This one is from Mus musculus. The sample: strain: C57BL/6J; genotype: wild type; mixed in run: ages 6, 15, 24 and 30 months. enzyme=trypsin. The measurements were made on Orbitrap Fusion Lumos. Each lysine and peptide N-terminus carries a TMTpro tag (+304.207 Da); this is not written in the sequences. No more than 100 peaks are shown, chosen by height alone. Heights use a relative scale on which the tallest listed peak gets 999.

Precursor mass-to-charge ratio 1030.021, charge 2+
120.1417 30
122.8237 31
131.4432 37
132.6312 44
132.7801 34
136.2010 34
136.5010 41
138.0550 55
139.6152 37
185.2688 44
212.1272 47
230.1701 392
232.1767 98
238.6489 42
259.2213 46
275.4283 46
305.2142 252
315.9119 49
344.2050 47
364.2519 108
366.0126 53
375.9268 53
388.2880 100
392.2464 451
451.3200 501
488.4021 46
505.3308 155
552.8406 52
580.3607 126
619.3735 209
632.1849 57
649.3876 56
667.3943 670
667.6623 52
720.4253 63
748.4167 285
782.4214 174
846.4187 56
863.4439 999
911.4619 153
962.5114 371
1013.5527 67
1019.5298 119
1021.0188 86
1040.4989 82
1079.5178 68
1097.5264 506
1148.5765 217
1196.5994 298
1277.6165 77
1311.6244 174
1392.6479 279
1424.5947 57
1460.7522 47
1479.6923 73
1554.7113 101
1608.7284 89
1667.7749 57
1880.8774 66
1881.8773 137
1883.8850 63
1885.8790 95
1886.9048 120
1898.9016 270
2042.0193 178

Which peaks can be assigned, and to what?
intact tag 305.2142, a1 364.2519, b1 392.2464, y1 451.3200, b2 505.3308, y2 580.3607, b3 619.3735, y3-H2O 649.3876, y3 667.3943, a4 720.4253, b4 748.4167, y4 782.4214, b5-NH3 846.4187, b5 863.4439, y5 911.4619, b6 962.5114, b7 1019.5298, precursor-H2O++ 1021.0188, y6 1040.4989, y7-H2O 1079.5178, y7 1097.5264, b8 1148.5765, y8 1196.5994, b9 1277.6165, y9 1311.6244, b10 1392.6479, y11 1554.7113, b12 1608.7284

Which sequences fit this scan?
SLNEDVGEEDSEK
Estimated confidence: 0.99

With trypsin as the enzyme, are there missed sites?
Zero.

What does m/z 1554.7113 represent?
At m/z 1554.7113 the ion is y11, which denotes the last 11 residues (NEDVGEEDSEK), charge 1+.